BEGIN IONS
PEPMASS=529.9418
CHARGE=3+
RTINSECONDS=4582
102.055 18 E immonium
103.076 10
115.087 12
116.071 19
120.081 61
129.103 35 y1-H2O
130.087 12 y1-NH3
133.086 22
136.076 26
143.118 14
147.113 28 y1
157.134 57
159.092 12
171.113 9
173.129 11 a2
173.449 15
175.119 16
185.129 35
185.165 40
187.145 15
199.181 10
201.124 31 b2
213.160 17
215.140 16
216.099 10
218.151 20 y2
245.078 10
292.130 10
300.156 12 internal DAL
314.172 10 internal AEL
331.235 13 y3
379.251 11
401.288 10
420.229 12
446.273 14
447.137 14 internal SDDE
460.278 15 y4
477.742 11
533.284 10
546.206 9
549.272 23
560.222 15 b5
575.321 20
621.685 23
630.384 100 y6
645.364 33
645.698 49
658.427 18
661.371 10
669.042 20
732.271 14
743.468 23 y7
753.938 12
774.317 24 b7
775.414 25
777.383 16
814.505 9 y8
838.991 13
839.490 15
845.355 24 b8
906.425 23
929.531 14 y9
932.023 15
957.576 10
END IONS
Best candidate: ISDDEVDALVAELAK
Estimated probability: 99%
Formula: C68H114N16O27
Calculated monoisotopic mass: 1586.8039 Da
Cleavages seen: 10 of 14
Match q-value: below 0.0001

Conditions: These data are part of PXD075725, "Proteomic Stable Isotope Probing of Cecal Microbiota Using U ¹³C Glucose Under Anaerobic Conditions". Proteomic stable isotope probing was used to identify active members of mouse cecal microbiota that assimilate carbon from glucose. Cecal microbiota were incubated anaerobically in deoxygenated M9 medium with 100% U-13C glucose, and proteins were analysed by metaproteomics to measure 13C incorporation. Experimental condition: organism: mouse cecal microbiota; treatment: 100% U-13C glucose labelling; medium: deoxygenated M9 medium with 0.3 g/L sodium thioglycolate; setting: anaerobic incubation. Protein digestion was performed with trypsin. Instrument: Orbitrap Fusion Lumos; fragmentation: HCD.